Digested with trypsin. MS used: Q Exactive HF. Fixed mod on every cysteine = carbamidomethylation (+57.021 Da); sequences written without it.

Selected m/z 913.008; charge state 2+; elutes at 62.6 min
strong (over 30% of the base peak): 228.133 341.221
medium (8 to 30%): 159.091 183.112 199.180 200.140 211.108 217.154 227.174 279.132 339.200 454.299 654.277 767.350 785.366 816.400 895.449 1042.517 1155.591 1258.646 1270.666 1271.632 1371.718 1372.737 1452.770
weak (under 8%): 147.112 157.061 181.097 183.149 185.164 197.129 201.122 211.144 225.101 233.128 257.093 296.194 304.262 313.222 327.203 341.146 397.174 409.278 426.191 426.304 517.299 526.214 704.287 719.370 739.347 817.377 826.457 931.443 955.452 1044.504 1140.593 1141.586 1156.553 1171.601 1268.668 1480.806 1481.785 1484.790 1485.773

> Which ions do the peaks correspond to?
183.112	int(LS-H2O)
183.149	int(PL-CO)
199.180	int(II-CO)
200.140	a2
201.122	int(LS)
211.108	b2-NH3
211.144	int(PL)
217.154	y2
227.174	int(II)
228.133	b2
313.222	a3
327.203	y3-H2O
341.221	b3
454.299	b4
1171.601	y10
1258.646	y11
1270.666	b11
1371.718	y12
1480.806	b13
1484.790	y13

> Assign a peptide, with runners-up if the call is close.
INIILSETDRDPLQVV (prob. 99%)

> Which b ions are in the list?
b2, b3, b4, b11 and b13.

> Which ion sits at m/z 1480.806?
The identity of the m/z 1480.806 peak is b13: the first 13 residues (INIILSETDRDPL), charge 1+.

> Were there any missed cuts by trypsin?
1; cleavage was missed after R10.